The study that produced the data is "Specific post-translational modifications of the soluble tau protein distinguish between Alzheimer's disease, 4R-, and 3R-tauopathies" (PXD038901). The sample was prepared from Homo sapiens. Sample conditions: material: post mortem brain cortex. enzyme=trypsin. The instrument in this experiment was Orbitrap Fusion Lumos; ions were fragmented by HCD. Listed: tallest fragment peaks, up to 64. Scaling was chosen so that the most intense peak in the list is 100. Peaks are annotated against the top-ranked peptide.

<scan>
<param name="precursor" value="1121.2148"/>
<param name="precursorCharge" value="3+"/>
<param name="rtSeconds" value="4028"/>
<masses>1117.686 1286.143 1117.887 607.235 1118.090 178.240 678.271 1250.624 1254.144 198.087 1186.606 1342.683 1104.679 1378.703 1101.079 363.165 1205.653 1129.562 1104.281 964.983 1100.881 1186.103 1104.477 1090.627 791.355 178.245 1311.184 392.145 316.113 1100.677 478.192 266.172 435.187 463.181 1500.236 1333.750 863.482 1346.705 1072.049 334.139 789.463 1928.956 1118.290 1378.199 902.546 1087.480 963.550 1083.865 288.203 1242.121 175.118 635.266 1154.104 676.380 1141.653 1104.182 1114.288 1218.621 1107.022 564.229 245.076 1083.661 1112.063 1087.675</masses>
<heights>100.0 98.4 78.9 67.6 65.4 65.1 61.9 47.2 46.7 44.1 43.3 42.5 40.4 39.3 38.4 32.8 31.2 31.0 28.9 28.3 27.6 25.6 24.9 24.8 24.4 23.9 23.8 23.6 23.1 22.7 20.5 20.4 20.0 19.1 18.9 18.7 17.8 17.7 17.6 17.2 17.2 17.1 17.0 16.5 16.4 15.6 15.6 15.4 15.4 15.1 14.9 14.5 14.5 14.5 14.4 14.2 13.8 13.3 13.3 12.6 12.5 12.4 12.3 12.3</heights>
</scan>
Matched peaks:
175.118 → y1
288.203 → y2
676.380 → y5
789.463 → y6
902.546 → y7
1090.627 → y9
1205.653 → y10
1333.750 → y11
1928.956 → y16
964.983 → y16++
1072.049 → y18++
1129.562 → y19++
1186.103 → y20++
1250.624 → y21++
1286.143 → y22++
1342.683 → y23++
1378.199 → y24++
1500.236 → y26++
363.165 → b3
478.192 → b4
607.235 → b5
678.271 → b6
791.355 → b7
1141.653 → y10-CH4SO
1154.104 → y20-CH4SO++
1218.621 → y21-CH4SO++
1242.121 → y21-NH3++
1254.144 → y22-CH4SO++
198.087 → b2-H2O
245.076 → int(DE)
316.113 → int(DEA)
334.139 → int(AFD)
392.145 → int(FDE)
463.181 → int(AFDE)
1186.606 → y20++ 13C
1378.703 → y24++ 13C
Candidate: (carb)-TAFDEAIAELDTLSEESYKDSTLIM(ox)QLLR
Estimated confidence: very likely
Mods: carbamylation on the N-terminus and oxidation on M25
Theoretical neutral mass: 3360.6283 Da
Intensity explained: 57%
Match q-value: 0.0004
Protein: 14-3-3 protein zeta/delta (YWHAZ, P63104)
Protein's organism: Homo sapiens
Precursor neutral mass: 3360.623 Da
Order taken from the database: T1-F3, T12-L13, S14-Y18, S21-T22, M25-L27